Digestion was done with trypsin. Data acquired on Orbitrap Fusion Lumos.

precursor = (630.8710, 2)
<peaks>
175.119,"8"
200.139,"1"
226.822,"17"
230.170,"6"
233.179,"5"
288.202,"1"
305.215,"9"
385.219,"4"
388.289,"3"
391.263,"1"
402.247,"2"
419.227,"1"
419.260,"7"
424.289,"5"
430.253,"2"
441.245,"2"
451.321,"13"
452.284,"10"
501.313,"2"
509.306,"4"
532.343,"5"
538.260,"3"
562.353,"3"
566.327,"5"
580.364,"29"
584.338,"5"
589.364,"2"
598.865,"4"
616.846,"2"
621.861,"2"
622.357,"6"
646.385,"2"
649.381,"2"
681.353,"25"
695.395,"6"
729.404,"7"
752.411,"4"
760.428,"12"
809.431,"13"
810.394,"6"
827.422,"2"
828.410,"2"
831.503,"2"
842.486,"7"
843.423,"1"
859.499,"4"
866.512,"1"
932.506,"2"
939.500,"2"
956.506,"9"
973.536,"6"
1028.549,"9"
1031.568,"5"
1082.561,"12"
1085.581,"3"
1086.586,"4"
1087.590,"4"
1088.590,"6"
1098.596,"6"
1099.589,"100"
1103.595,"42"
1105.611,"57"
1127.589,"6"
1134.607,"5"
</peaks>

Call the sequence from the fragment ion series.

Precursor record: m/z 630.8710 | charge 2+ | neutral mass 1259.727 Da.

Beginning at water plus a proton (19.018), read the y ions from the C-terminus:
y1 175.119: +156.101 = R
y2 288.202: +113.083 = L/I
y3 402.247: +114.045 = N
y4 501.313: +99.066 = V
y(n) 729.404: +228.091 = a gap consistent with M + P, or N + N
y(n) 842.486: +113.082 = L/I
Intact peptide (MH+) less the final y ion: 418.25 = N with the terminal +304.21

b ladder (N-terminus first), start = proton (1.007):
b1 419.260: +418.253 = N with the terminal +304.21
b2 532.343: +113.083 = L/I
b3 589.364: +57.021 = G
b4 646.385: +57.021 = G
b5 760.428: +114.043 = N
b6 859.499: +99.071 = V
b7 973.536: +114.037 = N
Interval from the last b ion to the full peptide (MH+ less H2O): 269.19 = a gap consistent with L/I + R

The spectrum is assigned to (+304.21)-NLGGNVNIR, calculated mass 1259.727 Da. The ladders do not distinguish L from I.

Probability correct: 99%
Fragment annotation: {"y1": 175.119, "y2": 288.202, "whole tag": 305.215, "y3-NH3": 385.219, "a1": 391.263, "y3": 402.247, "b1": 419.260, "y4": 501.313, "b2": 532.343, "b3": 589.364, "prec-H2O 2+": 621.861, "prec-NH3 2+": 622.357, "b4": 646.385, "y7": 729.404, "b5": 760.428, "a6": 831.503, "y8": 842.486, "b6": 859.499, "b7-NH3": 956.506, "b7": 973.536}